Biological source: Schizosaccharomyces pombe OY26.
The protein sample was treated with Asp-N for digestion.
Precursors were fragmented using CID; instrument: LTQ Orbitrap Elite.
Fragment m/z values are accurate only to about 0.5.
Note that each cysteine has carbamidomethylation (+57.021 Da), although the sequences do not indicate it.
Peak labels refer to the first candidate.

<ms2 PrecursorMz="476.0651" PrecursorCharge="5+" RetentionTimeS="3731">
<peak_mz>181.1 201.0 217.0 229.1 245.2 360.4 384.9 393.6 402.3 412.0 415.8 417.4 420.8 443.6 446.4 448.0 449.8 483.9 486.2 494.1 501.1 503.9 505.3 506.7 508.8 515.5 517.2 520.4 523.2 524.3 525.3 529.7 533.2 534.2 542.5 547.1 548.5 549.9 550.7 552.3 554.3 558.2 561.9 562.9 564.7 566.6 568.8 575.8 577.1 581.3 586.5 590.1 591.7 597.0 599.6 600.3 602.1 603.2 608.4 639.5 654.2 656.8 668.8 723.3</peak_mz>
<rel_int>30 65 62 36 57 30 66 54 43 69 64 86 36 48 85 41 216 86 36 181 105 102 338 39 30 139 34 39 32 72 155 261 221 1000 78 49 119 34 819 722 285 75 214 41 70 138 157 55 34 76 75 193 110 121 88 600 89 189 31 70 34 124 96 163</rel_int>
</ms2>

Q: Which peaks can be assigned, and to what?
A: 550.7 is y9^2, 600.3 is y10^2, 554.3 is y14^3 or b14^3, 533.2 is b9^2, 590.1 is b10^2, 603.2 is y5, 656.8 is y11^2, 597.0 is y15^3, 417.4 is y3, 483.9 is y12^3, 217.0 is a2, 245.2 is b2

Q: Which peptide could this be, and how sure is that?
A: DEDTKKPNHLVLNRIVSLRE
Certainty: secure, 99%
Also possible: -